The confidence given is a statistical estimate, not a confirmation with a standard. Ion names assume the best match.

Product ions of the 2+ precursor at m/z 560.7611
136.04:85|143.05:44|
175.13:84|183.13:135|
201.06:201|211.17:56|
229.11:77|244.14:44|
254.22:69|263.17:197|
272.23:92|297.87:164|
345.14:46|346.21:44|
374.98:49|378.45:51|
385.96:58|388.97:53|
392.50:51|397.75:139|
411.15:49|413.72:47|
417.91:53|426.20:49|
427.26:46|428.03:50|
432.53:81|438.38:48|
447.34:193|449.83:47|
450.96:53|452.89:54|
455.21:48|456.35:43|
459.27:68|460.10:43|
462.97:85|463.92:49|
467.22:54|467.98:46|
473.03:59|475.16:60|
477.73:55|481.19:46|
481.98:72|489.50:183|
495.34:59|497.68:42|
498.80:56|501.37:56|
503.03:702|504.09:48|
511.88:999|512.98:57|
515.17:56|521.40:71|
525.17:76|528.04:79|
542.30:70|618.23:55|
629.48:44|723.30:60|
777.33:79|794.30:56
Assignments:
  175.13 y1
  263.17 y4(2+)
  229.11 b2
  297.87 y5-H3PO4(2+)
  723.30 y6-H3PO4
  794.30 y7-H3PO4
  397.75 y7-H3PO4(2+)
  211.17 b2-H2O
  201.06 a2
  272.23 y2 or a3
  511.88 prec-H3PO4(2+)
Top candidate: EVAES(ph)PRPR, probability 99%
PTMs: phosphorylation on S5
Chemical formula: C43H74N15O18P
Error: +0.2 ppm
Protein: Pleckstrin homology-like domain family B member 1 (Phldb1, Q6PDH0)
Residues: 487-495

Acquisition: Organism: Mus musculus. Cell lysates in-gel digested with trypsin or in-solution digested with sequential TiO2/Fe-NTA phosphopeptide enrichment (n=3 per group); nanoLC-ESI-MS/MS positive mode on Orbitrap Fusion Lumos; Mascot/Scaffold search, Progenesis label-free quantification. Sample details: material: endothelial cells; extract: phosphopeptide enrichment, TiO2. Note that the instrument was Orbitrap Fusion Lumos. The fragment scans are low resolution (about ±0.5 m/z).